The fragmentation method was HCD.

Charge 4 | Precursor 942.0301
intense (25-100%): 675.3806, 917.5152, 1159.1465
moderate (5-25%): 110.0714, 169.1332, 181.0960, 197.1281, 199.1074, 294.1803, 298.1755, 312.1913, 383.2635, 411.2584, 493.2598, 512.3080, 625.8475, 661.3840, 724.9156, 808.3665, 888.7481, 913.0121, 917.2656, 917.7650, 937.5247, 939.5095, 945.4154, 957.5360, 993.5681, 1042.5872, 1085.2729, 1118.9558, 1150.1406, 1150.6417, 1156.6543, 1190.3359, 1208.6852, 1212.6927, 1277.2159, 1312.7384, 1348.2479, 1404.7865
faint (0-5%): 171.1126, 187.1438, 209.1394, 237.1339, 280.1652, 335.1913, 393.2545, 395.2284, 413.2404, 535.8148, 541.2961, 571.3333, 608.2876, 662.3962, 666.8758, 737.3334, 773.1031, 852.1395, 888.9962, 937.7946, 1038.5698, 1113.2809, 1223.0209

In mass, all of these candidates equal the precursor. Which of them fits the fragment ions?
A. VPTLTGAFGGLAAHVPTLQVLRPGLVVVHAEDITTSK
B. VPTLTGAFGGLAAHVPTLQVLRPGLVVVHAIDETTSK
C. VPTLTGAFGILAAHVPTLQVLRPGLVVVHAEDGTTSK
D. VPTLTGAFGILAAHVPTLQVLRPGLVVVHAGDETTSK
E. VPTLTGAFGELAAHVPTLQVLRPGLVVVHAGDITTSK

C: VPTLTGAFGILAAHVPTLQVLRPGLVVVHAEDGTTSK. Number of matched b and y ions: 11 for A, 11 for B, 28 for C, 26 for D and 11 for E.

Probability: 98%
Fragment annotation: y3 at 335.1913 | y5 at 493.2598 | y6 at 608.2876 | y7 at 737.3334 | y8 at 808.3665 | y9 at 945.4154 | y18++ at 939.5095 | y22++ at 1159.1465 | y22+++ at 773.1031 | y23++ at 1208.6852 | y24++ at 1277.2159 | y25++ at 1312.7384 | y26++ at 1348.2479 | y27++ at 1404.7865 | y29+++ at 993.5681 | y30+++ at 1042.5872 | y32+++ at 1085.2729 | y33+++ at 1118.9558 | y34+++ at 1156.6543 | y35+++ at 1190.3359 | y36++++ at 917.2656 | b2 at 197.1281 | b3 at 298.1755 | b4 at 411.2584 | b5 at 512.3080 | b10 at 957.5360 | b13 at 1212.6927 | b14++ at 675.3806 | b15++ at 724.9156 | y22-H2O++ at 1150.1406 | y22-NH3++ at 1150.6417 | b3-H2O at 280.1652 | b4-H2O at 393.2545 | a2 at 169.1332 | a4 at 383.2635 | precursor-H2O++++ at 937.5247 | int. GI at 171.1126 | int. PT-H2O at 181.0960 | int. PT at 199.1074 | int. HV-CO at 209.1394 | int. HV at 237.1339 | int. PTL-H2O at 294.1803 | int. PTL at 312.1913 | int. PTLT at 413.2404 | int. PTLTGA at 541.2961 | Imm-H at 110.0714 | y36++++ isotope at 917.5152 | y36++++ 2nd isotope at 917.7650